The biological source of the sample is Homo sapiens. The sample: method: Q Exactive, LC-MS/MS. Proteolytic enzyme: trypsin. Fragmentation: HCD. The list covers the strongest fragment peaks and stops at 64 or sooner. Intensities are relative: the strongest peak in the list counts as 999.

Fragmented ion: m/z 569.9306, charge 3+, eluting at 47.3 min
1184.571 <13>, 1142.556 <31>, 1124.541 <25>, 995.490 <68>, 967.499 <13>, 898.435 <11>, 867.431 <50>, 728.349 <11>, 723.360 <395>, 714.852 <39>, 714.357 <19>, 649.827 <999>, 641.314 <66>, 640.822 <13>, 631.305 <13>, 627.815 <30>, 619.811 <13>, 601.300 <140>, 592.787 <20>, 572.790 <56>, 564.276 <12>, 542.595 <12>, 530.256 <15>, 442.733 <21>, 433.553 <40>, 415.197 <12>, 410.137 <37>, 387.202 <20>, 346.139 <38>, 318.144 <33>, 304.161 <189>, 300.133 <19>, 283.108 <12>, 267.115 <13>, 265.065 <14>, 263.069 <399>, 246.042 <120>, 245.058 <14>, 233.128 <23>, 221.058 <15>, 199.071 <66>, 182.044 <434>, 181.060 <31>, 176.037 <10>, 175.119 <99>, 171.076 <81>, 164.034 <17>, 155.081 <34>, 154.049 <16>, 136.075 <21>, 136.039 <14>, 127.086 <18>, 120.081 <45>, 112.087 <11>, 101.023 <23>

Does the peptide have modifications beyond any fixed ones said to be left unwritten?
Yes. The peptide carries the following: oxidation on M2.

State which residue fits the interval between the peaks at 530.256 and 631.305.
Gap: 101.049 | Match: threonine (T) | Residue mass: 101.048

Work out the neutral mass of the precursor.
1706.770 Da; that is (m/z − 1.00728) times 3.

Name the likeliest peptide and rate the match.
DM(ox)FPGPYPRTPEER
Est. probability: 99%

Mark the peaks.
112.087 -> R-NH3 immonium, 120.081 -> F immonium, 127.086 -> internal-PG-CO, 136.075 -> Y immonium, 155.081 -> internal-PG, 175.119 -> y1, 199.071 -> b2-CH4SO, 245.058 -> b2-H2O, 263.069 -> b2, 304.161 -> y2, 318.144 -> internal-GPY, 346.139 -> b3-CH4SO, 410.137 -> b3, 415.197 -> y3-H2O, 433.553 -> y11(3+), 442.733 -> y7(2+), 530.256 -> y4, 564.276 -> y9-NH3(2+), 572.790 -> y9(2+), 592.787 -> y10-NH3(2+), 601.300 -> y10(2+), 631.305 -> y5, 640.822 -> y11-H2O(2+), 641.314 -> y11-NH3(2+), 649.827 -> y11(2+), 714.357 -> y12-H2O(2+), 714.852 -> y12-NH3(2+), 723.360 -> y12(2+), 867.431 -> y7-NH3, 1184.571 -> y10-NH3